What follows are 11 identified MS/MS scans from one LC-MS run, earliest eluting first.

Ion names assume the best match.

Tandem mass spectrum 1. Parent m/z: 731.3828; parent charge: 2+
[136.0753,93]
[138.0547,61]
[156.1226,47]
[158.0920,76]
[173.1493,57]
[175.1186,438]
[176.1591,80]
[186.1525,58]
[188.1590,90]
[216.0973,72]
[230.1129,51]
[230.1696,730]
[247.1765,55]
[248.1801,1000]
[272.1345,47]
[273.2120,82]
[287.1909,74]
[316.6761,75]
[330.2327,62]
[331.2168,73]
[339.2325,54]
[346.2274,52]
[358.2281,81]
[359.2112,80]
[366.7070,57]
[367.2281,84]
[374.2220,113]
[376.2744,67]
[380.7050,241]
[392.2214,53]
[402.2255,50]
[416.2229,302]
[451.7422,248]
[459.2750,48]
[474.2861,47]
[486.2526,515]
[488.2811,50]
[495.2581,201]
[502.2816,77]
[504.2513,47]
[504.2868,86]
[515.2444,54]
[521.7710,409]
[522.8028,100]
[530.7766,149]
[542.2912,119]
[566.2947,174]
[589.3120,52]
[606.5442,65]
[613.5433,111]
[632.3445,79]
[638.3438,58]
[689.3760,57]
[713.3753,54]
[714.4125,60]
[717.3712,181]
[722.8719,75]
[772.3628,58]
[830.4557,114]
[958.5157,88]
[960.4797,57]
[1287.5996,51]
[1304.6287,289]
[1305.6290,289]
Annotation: 175.1186 [y1], 504.2513 [y4], 960.4797 [y8], 287.1909 [b1], 374.2220 [b2], 502.2816 [b3], 589.3120 [b4], 717.3712 [b5], 830.4557 [b6], 958.5157 [b7], 158.0920 [y1-NH3], 272.1345 [y2-NH3], 346.2274 [a2], 474.2861 [a3], 689.3760 [a5], 722.8719 [parent-NH3 2+], 230.1696 [whole tag]
Peptide candidates:
- [TMT6plex]-GSQSQLQSQNR, probability 99%
Precursor error: -1.6 ppm
Species: Drosophila melanogaster
Residues the ladder does not order: S8-N10

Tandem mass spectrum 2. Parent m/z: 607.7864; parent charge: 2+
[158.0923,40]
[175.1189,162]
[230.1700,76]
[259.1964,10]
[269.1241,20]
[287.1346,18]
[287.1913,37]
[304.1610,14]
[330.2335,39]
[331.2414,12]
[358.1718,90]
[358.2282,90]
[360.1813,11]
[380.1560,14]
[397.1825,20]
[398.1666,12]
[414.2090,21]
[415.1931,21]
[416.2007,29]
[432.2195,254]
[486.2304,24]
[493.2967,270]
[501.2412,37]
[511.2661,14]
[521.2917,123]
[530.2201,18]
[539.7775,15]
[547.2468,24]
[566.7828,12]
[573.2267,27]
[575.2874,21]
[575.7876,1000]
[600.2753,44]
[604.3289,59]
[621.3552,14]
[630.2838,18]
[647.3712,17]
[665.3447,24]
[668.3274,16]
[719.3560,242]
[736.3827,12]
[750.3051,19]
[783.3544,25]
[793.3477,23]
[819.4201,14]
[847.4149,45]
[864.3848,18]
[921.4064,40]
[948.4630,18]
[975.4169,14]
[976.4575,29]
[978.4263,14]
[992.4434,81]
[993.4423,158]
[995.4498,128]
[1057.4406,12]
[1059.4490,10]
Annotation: 175.1189 [y1], 304.1610 [y2], 432.2195 [y3], 547.2468 [y4], 287.1913 [b1], 358.2282 [b2], 521.2917 [b3], 668.3274 [b4], 783.3544 [b5], 158.0923 [y1-NH3], 287.1346 [y2-NH3], 414.2090 [y3-H2O], 415.1931 [y3-NH3], 530.2201 [y4-NH3], 630.2838 [y5-CH4SO], 793.3477 [y6-CH4SO], 864.3848 [y7-CH4SO], 604.3289 [b4-CH4SO], 719.3560 [b5-CH4SO], 847.4149 [b6-CH4SO], 976.4575 [b7-CH4SO], 259.1964 [a1], 330.2335 [a2], 493.2967 [a3], 575.7876 [parent-CH4SO 2+], 230.1700 [whole tag]
Peptide candidates:
- [TMT6plex]-GAYM[Oxidation]DQER, probability 99%
Precursor error: -1.5 ppm
Species: Drosophila melanogaster
Residues the ladder does not order: none

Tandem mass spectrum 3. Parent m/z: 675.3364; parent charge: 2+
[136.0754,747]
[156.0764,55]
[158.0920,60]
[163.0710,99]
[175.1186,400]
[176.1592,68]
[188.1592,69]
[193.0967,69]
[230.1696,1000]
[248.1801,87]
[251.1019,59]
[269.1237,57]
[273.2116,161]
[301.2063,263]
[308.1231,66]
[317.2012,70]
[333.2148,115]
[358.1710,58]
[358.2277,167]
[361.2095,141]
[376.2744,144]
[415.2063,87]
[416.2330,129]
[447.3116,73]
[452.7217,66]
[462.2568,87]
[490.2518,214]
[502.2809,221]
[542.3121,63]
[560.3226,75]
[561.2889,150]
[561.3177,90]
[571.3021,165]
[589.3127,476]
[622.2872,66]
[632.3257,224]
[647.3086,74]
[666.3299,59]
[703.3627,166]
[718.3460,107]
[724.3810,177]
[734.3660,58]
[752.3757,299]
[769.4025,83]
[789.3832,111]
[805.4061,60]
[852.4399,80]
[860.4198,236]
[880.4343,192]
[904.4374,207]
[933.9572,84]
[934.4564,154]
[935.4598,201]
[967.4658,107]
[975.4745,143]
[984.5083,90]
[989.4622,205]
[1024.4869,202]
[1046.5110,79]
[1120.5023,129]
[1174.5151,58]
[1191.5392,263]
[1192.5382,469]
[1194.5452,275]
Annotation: 175.1186 [y1], 647.3086 [y7], 718.3460 [y8], 789.3832 [y9], 860.4198 [y10], 989.4622 [y11], 361.2095 [b1], 490.2518 [b2], 561.2889 [b3], 632.3257 [b4], 703.3627 [b5], 904.4374 [b8], 975.4745 [b9], 1046.5110 [b10], 158.0920 [y1-NH3], 358.1710 [y3-NH3], 333.2148 [a1], 462.2568 [a2], 666.3299 [parent-H2O 2+], 230.1696 [whole tag]
Peptide candidates:
- [TMT6plex]-MEAAASGGAAER, probability 99%
Precursor error: -1.9 ppm
Species: Drosophila melanogaster
Residues the ladder does not order: S6-G8

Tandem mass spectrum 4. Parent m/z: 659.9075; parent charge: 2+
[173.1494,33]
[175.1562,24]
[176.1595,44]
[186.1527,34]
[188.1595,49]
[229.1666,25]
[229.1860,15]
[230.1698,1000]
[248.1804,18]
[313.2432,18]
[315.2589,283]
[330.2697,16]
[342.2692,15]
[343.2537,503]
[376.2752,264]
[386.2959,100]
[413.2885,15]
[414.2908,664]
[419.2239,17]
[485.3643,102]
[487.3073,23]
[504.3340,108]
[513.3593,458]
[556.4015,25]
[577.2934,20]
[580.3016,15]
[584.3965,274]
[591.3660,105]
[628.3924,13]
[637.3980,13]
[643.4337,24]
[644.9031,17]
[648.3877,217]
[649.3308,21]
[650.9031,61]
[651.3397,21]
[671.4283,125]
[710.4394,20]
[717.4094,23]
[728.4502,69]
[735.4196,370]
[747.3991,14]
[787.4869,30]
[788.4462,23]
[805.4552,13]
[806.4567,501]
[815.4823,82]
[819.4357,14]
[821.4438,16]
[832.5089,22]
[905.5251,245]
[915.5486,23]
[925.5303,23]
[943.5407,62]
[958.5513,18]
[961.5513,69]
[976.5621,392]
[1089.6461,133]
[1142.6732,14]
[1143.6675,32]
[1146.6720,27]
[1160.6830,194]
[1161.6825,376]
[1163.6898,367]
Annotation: 376.2752 [y1], 504.3340 [y2], 591.3660 [y3], 648.3877 [y4], 735.4196 [y5], 806.4567 [y6], 905.5251 [y7], 976.5621 [y8], 343.2537 [b1], 414.2908 [b2], 513.3593 [b3], 584.3965 [b4], 671.4283 [b5], 728.4502 [b6], 815.4823 [b7], 943.5407 [b8], 487.3073 [y2-NH3], 717.4094 [y5-H2O], 788.4462 [y6-H2O], 958.5513 [y8-H2O], 710.4394 [b6-H2O], 925.5303 [b8-H2O], 315.2589 [a1], 386.2959 [a2], 485.3643 [a3], 556.4015 [a4], 643.4337 [a5], 787.4869 [a7], 915.5486 [a8], 650.9031 [parent-H2O 2+], 230.1698 [whole tag]
Peptide candidates:
- [TMT6plex]-LAVASGSQK[TMT6plex], probability 99%
Precursor error: -1.3 ppm
Species: Drosophila melanogaster
Residues the ladder does not order: none

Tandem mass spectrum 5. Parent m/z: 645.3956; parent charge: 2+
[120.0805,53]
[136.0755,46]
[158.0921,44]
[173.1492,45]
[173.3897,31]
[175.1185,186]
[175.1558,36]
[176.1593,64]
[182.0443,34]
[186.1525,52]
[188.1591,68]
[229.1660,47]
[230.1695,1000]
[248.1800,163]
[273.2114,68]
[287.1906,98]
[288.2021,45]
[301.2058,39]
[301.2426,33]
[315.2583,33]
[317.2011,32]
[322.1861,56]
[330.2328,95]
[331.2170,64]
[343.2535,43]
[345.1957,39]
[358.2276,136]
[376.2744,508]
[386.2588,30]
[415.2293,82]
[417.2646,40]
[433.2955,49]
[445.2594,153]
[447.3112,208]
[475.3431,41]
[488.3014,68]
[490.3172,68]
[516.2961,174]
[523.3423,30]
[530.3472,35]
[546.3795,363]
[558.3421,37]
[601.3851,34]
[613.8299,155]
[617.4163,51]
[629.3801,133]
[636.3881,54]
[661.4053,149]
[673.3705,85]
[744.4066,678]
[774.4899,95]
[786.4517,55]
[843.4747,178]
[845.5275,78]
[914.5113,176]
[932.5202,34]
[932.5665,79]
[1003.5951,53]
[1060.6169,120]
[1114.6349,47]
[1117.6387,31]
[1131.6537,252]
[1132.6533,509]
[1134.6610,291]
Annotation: 376.2744 [y1], 447.3112 [y2], 546.3795 [y3], 661.4053 [y4], 774.4899 [y5], 845.5275 [y6], 932.5665 [y7], 1003.5951 [y8], 287.1906 [b1], 358.2276 [b2], 445.2594 [b3], 516.2961 [b4], 629.3801 [b5], 744.4066 [b6], 843.4747 [b7], 914.5113 [b8], 330.2328 [a2], 417.2646 [a3], 488.3014 [a4], 601.3851 [a5], 636.3881 [parent-H2O 2+], 230.1695 [whole tag]
Peptide candidates:
- [TMT6plex]-GASALDVAK[TMT6plex], probability 99%
Precursor error: +0.8 ppm
Species: Drosophila melanogaster
Residues the ladder does not order: none

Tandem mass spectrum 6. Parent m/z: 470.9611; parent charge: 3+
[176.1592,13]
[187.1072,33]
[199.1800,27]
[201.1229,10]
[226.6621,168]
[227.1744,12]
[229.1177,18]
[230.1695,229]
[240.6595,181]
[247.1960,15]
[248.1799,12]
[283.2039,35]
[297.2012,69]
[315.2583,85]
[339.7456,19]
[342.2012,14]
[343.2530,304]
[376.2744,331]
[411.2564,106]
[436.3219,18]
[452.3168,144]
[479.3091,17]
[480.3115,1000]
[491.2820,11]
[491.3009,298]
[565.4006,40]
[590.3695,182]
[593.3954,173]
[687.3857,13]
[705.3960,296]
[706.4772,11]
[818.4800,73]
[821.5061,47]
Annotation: 376.2744 [y1], 491.3009 [y2], 590.3695 [y3], 705.3960 [y4], 818.4800 [y5], 343.2530 [b1], 480.3115 [b2], 240.6595 [b2 2+], 593.3954 [b3], 297.2012 [b3 2+], 706.4772 [b4], 821.5061 [b5], 411.2564 [b5 2+], 687.3857 [y4-H2O], 315.2583 [a1], 452.3168 [a2], 565.4006 [a3], 199.1800 [internal LL-CO], 201.1229 [internal LD-CO], 227.1744 [internal LL], 229.1177 [internal LD], 342.2012 [internal LLD], 230.1695 [whole tag]
Peptide candidates:
- [TMT6plex]-LHLLDVDK[TMT6plex], probability 99%
Precursor error: -2.4 ppm
Species: Drosophila melanogaster
Residues the ladder does not order: none

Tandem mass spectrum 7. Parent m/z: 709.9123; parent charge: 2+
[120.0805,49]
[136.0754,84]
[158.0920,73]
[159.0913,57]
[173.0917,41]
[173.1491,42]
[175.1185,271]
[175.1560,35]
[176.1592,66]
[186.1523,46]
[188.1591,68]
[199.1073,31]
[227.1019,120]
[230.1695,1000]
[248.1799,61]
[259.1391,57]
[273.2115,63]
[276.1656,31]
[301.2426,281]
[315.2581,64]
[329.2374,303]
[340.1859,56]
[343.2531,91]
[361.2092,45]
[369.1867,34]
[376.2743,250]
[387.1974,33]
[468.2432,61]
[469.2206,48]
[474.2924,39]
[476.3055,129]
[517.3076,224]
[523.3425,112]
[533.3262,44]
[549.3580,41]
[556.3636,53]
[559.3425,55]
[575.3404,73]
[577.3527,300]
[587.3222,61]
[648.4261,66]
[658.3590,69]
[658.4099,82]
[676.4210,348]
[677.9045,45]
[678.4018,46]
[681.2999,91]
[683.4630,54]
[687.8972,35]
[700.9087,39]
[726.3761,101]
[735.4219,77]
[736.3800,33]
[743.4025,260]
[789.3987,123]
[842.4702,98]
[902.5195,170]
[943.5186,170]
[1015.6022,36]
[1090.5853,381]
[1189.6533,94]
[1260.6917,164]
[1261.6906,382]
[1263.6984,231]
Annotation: 175.1185 [y1], 276.1656 [y2], 517.3076 [y4], 743.4025 [y6], 842.4702 [y7], 943.5186 [y8], 1090.5853 [y9], 329.2374 [b1], 476.3055 [b2], 577.3527 [b3], 676.4210 [b4], 902.5195 [b6], 1015.6022 [b7], 158.0920 [y1-NH3], 259.1391 [y2-NH3], 387.1974 [y3-NH3], 726.3761 [y6-NH3], 559.3425 [b3-H2O], 658.4099 [b4-H2O], 301.2426 [a1], 549.3580 [a3], 648.4261 [a4], 700.9087 [parent-H2O 2+], 199.1073 [internal PE-CO], 227.1019 [internal PE], 340.1859 [internal PEL], 468.2432 [internal PELQ], 120.0805 [F immonium], 230.1695 [whole tag]
Peptide candidates:
- [TMT6plex]-VFTVPELQTR, probability 99%
Precursor error: -2.2 ppm
Species: Drosophila melanogaster
Residues the ladder does not order: P5-E6

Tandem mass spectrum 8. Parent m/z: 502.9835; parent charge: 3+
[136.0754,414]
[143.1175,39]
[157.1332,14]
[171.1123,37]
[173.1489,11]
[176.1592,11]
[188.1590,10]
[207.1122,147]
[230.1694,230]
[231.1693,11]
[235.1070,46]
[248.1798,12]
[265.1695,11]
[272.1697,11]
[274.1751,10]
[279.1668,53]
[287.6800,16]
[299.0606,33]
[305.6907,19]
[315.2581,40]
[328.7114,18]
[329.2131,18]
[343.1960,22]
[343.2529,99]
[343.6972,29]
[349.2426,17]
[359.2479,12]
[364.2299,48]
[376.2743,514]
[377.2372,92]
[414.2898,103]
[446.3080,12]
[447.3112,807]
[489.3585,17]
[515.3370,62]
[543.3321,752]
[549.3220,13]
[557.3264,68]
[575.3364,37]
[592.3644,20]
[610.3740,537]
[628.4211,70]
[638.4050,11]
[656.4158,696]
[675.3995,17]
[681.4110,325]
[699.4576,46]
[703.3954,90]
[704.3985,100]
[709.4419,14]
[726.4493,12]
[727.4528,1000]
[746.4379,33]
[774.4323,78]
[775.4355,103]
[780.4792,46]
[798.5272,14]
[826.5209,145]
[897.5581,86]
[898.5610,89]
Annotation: 376.2743 [y1], 447.3112 [y2], 610.3740 [y3], 305.6907 [y3 2+], 681.4110 [y4], 780.4792 [y5], 343.2529 [b1], 414.2898 [b2], 543.3321 [b3], 656.4158 [b4], 727.4528 [b5], 826.5209 [b6], 897.5581 [b7], 359.2479 [y1-NH3], 592.3644 [y3-H2O], 638.4050 [b4-H2O], 709.4419 [b5-H2O], 315.2581 [a1], 515.3370 [a3], 628.4211 [a4], 699.4576 [a5], 798.5272 [a6], 143.1175 [internal AV-CO], 171.1123 [internal AV], 207.1122 [internal AY-CO], 235.1070 [internal AY], 136.0754 [Y immonium], 230.1694 [whole tag], 898.5610 [b7 isotope]
Peptide candidates:
- [TMT6plex]-IAEIAVAYAK[TMT6plex], probability 90%
Precursor error: +4.2 ppm
Species: Drosophila melanogaster
Residues the ladder does not order: none

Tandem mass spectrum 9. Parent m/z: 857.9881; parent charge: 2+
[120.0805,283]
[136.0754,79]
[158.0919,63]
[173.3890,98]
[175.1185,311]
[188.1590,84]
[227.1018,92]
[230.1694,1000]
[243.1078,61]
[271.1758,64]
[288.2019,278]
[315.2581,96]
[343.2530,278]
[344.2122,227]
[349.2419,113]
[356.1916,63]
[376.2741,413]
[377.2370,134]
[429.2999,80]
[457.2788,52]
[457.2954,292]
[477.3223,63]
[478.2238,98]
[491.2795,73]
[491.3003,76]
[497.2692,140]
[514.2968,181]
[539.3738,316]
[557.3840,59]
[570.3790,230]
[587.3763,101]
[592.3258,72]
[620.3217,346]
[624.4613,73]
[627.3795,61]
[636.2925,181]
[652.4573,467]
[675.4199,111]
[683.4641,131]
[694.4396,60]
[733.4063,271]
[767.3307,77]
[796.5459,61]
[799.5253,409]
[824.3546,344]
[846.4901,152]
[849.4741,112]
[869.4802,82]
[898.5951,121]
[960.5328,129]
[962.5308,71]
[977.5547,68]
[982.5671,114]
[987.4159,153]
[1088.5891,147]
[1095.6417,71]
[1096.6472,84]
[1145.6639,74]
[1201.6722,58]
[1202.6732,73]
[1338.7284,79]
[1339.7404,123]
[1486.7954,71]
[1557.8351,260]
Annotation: 175.1185 [y1], 288.2019 [y2], 514.2968 [y4], 627.3795 [y5], 869.4802 [y7], 982.5671 [y8], 1095.6417 [y9], 1338.7284 [y11], 377.2370 [b1], 491.2795 [b2], 620.3217 [b3], 733.4063 [b4], 846.4901 [b5], 960.5328 [b6], 1088.5891 [b7], 1201.6722 [b8], 158.0919 [y1-NH3], 271.1758 [y2-NH3], 497.2692 [y4-NH3], 349.2419 [a1], 592.3258 [a3], 849.4741 [parent-NH3 2+], 356.1916 [internal LNQ], 120.0805 [F immonium], 230.1694 [whole tag], 1096.6472 [y9 isotope], 1202.6732 [b8 isotope], 1339.7404 [y11 isotope]
Peptide candidates:
- [TMT6plex]-FNEILNQLPELR, probability 99%
Precursor error: -0.0 ppm
Residues the ladder does not order: P9-E10
Further peaks fit a co-eluting peptide: [TMT6plex]-NLILLQDALDK[TMT6plex], charge 2, m/z 857.52; its peaks: 376.2741 [y1], 457.2954 [b2], 491.3003 [y2], 570.3790 [b3], 675.4199 [y4], 683.4641 [b4], 796.5459 [b5]

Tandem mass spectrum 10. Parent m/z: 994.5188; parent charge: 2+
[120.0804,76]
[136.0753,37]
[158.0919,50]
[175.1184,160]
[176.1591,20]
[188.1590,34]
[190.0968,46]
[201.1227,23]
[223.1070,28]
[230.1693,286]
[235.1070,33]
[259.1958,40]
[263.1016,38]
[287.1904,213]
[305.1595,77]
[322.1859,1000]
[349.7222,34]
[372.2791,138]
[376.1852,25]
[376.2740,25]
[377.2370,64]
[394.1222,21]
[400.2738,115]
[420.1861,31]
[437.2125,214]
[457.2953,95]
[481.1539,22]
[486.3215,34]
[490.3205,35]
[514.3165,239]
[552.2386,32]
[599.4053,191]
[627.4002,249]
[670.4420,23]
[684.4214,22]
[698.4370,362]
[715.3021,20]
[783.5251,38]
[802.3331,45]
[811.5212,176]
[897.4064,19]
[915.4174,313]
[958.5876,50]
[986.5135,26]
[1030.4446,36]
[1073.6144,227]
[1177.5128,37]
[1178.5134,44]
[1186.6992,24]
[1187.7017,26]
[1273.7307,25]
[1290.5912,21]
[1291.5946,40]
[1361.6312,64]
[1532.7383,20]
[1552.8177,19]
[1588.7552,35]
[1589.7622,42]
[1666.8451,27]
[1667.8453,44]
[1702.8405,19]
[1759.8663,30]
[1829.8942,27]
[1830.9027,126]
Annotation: 175.1184 [y1], 322.1859 [y2], 437.2125 [y3], 552.2386 [y4], 715.3021 [y5], 802.3331 [y6], 915.4174 [y7], 1030.4446 [y8], 1177.5128 [y9], 1290.5912 [y10], 1361.6312 [y11], 1588.7552 [y14], 287.1904 [b1], 400.2738 [b2], 457.2953 [b3], 514.3165 [b4], 627.4002 [b5], 698.4370 [b6], 811.5212 [b7], 958.5876 [b8], 1073.6144 [b9], 1186.6992 [b10], 1273.7307 [b11], 1666.8451 [b14], 158.0919 [y1-NH3], 305.1595 [y2-NH3], 420.1861 [y3-NH3], 897.4064 [y7-H2O], 259.1958 [a1], 372.2791 [a2], 486.3215 [a4], 599.4053 [a5], 670.4420 [a6], 783.5251 [a7], 201.1227 [internal LS], 235.1070 [internal FD-CO], 263.1016 [internal FD], 376.1852 [internal LFD], 394.1222 [internal YDD], 481.1539 [internal SYDD], 120.0804 [F immonium], 136.0753 [Y immonium], 230.1693 [whole tag], 1178.5134 [y9 isotope], 1187.7017 [b10 isotope], 1589.7622 [y14 isotope], 1667.8453 [b14 isotope]
Peptide candidates:
- [TMT6plex]-GLGGIALFDLSYDDFR, probability 99%
Precursor error: -1.2 ppm
Species: Drosophila melanogaster
Residues the ladder does not order: none

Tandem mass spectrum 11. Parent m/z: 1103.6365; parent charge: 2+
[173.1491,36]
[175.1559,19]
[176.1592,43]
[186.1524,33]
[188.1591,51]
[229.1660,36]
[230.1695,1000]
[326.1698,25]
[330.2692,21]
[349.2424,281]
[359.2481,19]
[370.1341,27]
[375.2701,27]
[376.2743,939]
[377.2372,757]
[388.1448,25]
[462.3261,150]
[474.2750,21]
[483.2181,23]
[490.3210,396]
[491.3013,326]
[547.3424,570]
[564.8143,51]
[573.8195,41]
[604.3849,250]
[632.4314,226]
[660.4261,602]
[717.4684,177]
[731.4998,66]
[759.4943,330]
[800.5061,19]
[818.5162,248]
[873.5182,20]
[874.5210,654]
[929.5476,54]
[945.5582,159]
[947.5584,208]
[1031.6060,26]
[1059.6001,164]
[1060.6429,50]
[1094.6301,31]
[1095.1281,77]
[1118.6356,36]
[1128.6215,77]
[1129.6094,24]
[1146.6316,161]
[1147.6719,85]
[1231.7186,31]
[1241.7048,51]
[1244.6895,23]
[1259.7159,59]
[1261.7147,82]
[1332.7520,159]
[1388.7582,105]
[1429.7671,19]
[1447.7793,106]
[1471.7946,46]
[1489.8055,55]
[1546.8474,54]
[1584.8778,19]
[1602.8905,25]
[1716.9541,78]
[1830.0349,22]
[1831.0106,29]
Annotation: 376.2743 [y1], 491.3013 [y2], 604.3849 [y3], 717.4684 [y4], 818.5162 [y5], 947.5584 [y6], 1060.6429 [y7], 1147.6719 [y8], 1261.7147 [y9], 1332.7520 [y10], 1447.7793 [y11], 1546.8474 [y12], 1716.9541 [y14], 1830.0349 [y15], 377.2372 [b1], 490.3210 [b2], 547.3424 [b3], 660.4261 [b4], 759.4943 [b5], 874.5210 [b6], 945.5582 [b7], 1059.6001 [b8], 1146.6316 [b9], 1259.7159 [b10], 1388.7582 [b11], 1489.8055 [b12], 1602.8905 [b13], 1831.0106 [b15], 359.2481 [y1-NH3], 474.2750 [y2-NH3], 800.5061 [y5-H2O], 929.5476 [y6-H2O], 1244.6895 [y9-NH3], 1429.7671 [y11-H2O], 1128.6215 [b9-H2O], 1129.6094 [b9-NH3], 1241.7048 [b10-H2O], 1471.7946 [b12-H2O], 1584.8778 [b13-H2O], 349.2424 [a1], 462.3261 [a2], 632.4314 [a4], 731.4998 [a5], 1031.6060 [a8], 1118.6356 [a9], 1231.7186 [a10], 1094.6301 [parent-H2O 2+], 1095.1281 [parent-NH3 2+], 388.1448 [internal DANS], 230.1695 [whole tag]
Peptide candidates:
- [TMT6plex]-FIGLVDANSIETLIDK[TMT6plex], probability 99%
Precursor error: -3.5 ppm
Species: Drosophila melanogaster
Residues the ladder does not order: none

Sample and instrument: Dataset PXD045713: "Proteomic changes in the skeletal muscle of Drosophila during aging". The sample comes from Drosophila melanogaster. The sample: run type: fraction series; strain: w1118; material: thorax (skeletal muscle), male; mixed conditions: age 1 week and 8 weeks; fraction: 4. The protease used was trypsin. Peptides were fragmented with HCD and the spectra were recorded on Orbitrap Fusion.